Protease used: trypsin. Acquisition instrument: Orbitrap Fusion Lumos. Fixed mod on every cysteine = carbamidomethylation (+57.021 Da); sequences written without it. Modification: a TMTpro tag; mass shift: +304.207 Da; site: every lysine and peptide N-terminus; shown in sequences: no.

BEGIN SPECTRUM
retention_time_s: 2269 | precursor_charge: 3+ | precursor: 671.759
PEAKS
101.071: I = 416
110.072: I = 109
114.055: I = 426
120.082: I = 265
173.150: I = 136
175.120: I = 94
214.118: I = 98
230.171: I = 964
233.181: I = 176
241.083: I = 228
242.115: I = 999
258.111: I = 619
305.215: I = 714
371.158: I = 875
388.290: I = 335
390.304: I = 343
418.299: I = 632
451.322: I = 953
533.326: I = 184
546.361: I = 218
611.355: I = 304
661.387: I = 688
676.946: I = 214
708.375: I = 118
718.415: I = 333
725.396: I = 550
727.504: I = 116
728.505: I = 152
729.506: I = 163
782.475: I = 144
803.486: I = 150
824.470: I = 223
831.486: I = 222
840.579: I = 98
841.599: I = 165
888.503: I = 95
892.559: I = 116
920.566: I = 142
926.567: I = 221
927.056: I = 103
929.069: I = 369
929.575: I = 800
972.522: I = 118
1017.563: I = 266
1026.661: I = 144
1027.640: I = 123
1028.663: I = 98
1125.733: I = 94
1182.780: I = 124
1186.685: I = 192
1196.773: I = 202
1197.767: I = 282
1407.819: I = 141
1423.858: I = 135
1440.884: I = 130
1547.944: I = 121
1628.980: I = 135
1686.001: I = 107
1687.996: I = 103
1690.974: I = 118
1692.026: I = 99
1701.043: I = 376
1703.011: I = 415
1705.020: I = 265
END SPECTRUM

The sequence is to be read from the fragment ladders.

Precursor neutral mass is 2012.255 Da (m/z 671.759, charge state 3+).

b series read N-terminus first; origin at a proton (1.007):
b1 418.299: +417.292 = L/I with the terminal +304.21
b2 546.361: +128.062 = Q
b3 661.387: +115.026 = D
b4 718.415: +57.028 = G
b5 831.486: +113.071 = L/I
b6 888.503: +57.017 = G
b7 1017.563: +129.060 = E
What remains between the final b ion and the whole peptide (MH+, less water)? 977.69 = an open gap

Combined: LQDGLGE[gap 977.69]. These steps give only the mass of each gap. Any L could be I.

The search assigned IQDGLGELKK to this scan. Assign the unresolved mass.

LK(+304.21)K(+304.21) weighs 977.688, for the gap of 977.69.
Calculated mass 2012.245 Da; observed 2012.255 Da.

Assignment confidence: confident, 99%
Marked peaks:
mz,ion
101.071,Q immonium
305.215,whole tag
390.304,a(1)
418.299,b(1)
451.322,y(1)
546.361,b(2)
661.387,b(3)
676.946,y(7) 2+
718.415,b(4)
831.486,b(5)
888.503,b(6)
1017.563,b(7)
1125.733,y(4)
1182.780,y(5)